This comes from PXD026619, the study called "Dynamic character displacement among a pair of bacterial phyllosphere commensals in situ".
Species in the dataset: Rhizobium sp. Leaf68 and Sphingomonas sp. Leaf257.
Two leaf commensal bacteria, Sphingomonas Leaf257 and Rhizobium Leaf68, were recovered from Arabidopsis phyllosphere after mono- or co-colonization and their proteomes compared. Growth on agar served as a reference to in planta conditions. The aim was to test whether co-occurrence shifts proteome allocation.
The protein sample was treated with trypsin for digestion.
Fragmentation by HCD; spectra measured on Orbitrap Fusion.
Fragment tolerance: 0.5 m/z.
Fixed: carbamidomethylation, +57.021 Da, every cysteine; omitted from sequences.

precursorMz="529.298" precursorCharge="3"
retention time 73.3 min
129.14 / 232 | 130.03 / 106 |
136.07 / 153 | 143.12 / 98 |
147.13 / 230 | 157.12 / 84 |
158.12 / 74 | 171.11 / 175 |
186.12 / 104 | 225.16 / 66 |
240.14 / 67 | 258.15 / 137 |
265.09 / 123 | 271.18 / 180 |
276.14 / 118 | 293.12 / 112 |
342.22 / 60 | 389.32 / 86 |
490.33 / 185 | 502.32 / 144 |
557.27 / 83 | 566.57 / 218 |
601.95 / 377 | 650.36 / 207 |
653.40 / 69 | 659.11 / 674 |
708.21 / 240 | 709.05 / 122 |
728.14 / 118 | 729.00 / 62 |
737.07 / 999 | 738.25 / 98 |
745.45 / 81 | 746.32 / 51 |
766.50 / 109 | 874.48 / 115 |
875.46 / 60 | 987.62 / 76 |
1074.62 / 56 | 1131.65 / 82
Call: IGVNAGSLEKDLLEK
Assignment confidence: confident, 99%
Could also be: n/a
Formula: C69H120N18O24 | Theoretical neutral mass: 1584.8723 Da | Bond coverage: 13 of 14 | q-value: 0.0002 | Observed mass: 1584.872 Da | Residues the ladder does not order: K10-D11
Assigned peaks: 129.14 -> y(1)-H2O, 143.12 -> a(2), 147.13 -> y(1), 171.11 -> b(2), 258.15 -> y(2)-H2O, 276.14 -> y(2), 389.32 -> y(3), 502.32 -> y(4), 557.27 -> y(10)-H2O²⁺, 566.57 -> y(10)²⁺, 601.95 -> y(11)²⁺, 659.11 -> y(12)²⁺, 708.21 -> y(13)²⁺, 728.14 -> y(14)-H2O²⁺, 737.07 -> y(14)²⁺, 745.45 -> y(6), 874.48 -> y(7), 875.46 -> y(7)+i, 987.62 -> y(8), 1074.62 -> y(9), 1131.65 -> y(10)